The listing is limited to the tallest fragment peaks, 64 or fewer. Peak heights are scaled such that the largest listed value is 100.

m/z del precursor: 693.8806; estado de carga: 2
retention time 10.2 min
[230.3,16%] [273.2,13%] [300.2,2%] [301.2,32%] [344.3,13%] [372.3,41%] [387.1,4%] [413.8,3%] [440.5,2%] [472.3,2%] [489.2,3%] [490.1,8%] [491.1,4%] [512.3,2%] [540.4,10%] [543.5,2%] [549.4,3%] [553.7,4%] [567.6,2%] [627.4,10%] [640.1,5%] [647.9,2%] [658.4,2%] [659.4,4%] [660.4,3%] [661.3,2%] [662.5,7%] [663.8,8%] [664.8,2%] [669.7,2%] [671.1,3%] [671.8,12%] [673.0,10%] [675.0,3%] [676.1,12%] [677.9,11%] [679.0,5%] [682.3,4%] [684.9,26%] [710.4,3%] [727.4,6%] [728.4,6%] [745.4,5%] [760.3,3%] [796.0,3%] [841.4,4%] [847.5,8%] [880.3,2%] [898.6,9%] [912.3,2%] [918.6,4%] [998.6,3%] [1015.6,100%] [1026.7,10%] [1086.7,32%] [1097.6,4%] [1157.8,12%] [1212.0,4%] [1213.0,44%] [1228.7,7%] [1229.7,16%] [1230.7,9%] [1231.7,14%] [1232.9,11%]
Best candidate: (tmt)-AAPASTK(ac)QADR
ID confidence: confident, 99%
Mass error: +0.0 ppm
Cleavages seen: 9 of 10
Protein: Nuclear mitotic apparatus protein 1 (NUMA1, Q14980)
Organism: Homo sapiens
Stretches of unproven order: D10-R11
Fragment ions:
489.2,y4
659.4,y5
847.5,y7
918.6,y8
1015.6,y9
1086.7,y10
301.2,b1
372.3,b2
540.4,b4
627.4,b5
898.6,b7
1026.7,b8
1097.6,b9
472.3,y4-NH3
710.4,b6-H2O
273.2,a1
344.3,a2
512.3,a4
684.9,prec-H2O++

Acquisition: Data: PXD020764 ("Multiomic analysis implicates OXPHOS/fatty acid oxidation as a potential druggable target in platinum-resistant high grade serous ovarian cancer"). Sample origin: Homo sapiens. Enzymatic digestion was performed using trypsin. Instrument: Orbitrap Fusion (fragmentation by CID). Fragment m/z values are accurate only to about 0.5.